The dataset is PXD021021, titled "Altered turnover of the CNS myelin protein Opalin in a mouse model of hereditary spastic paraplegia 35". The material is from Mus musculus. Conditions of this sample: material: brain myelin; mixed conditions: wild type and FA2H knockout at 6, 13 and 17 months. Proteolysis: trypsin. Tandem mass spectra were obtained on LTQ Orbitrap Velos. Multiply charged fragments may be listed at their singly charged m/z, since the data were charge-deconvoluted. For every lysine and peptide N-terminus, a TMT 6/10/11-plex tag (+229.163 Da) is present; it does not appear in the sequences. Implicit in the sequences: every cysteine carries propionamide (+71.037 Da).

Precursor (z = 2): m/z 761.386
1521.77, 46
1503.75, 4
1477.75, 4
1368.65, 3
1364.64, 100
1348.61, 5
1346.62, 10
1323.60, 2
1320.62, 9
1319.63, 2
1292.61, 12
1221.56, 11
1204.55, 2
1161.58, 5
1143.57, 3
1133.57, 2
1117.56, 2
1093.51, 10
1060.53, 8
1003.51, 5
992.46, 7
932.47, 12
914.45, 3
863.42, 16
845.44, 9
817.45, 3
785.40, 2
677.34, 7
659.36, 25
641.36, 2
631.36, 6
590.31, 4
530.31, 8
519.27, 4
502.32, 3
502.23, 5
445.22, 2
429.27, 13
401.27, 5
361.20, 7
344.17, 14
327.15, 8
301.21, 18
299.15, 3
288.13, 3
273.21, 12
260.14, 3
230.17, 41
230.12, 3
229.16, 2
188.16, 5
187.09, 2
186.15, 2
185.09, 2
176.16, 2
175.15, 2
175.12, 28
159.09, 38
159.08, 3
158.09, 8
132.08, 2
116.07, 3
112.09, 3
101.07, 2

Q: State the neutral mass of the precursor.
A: 1520.757 Da = 2 × (m/z − 1.00728).

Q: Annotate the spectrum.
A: 175.12: y1 +R, 361.20: y2 +W, 519.27: y4 +GT, 590.31: y5 +A, 677.34: y6 +S, 863.42: y7 +W, 992.46: y8 +E, 1093.51: y9 +T, 1221.56: y10 +Q, 301.21: b1 +A, 429.27: b2 +Q, 530.31: b3 +T, 659.36: b4 +E, 845.44: b5 +W, 932.47: b6 +S, 1003.51: b7 +A, 1060.53: b8 +G, 1161.58: b9 +T, 158.09: y1-NH3, 344.17: y2-NH3, 445.22: y3-NH3, 1204.55: y10-NH3, 914.45: b6-H2O, 1143.57: b9-H2O, 273.21: a1, 401.27: a2, 502.32: a3, 631.36: a4, 1521.77: precursor, 159.08: SA internal, 230.12: QT internal, 260.14: TW-CO internal, 288.13: TW internal, 101.07: Q immonium, 112.09: R-NH3 immonium, 159.09: W immonium, 230.17: whole tag

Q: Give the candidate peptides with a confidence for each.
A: AQTEWSAGTWR
Probability: 99%

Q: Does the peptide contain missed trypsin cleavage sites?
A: No missed cleavages.